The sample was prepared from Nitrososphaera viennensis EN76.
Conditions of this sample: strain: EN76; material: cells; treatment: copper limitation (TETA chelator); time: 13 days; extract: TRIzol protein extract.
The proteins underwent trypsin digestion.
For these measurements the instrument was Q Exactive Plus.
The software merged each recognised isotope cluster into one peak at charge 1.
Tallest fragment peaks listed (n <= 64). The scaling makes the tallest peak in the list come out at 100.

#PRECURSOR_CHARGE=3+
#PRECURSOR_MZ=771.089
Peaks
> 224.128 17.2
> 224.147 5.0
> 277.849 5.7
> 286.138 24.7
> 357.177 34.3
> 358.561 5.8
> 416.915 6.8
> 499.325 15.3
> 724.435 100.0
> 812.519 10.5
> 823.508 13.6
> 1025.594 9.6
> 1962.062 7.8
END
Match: GIDAIGLFGEIAETTVPQPLAAK
Confidence in the match: 0.90
Elemental formula: C105H171N25O33
Calculated mass: 2310.2471 Da
Cleavages seen: 6 of 22
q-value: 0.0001
Protein: PAC2 family protein (NVIE_012340, A0A060HQM8)
Peak labels: 724.44: y7, 357.18: b4, 286.14: b3, 499.33: y5, 823.51: y8, 1025.59: y10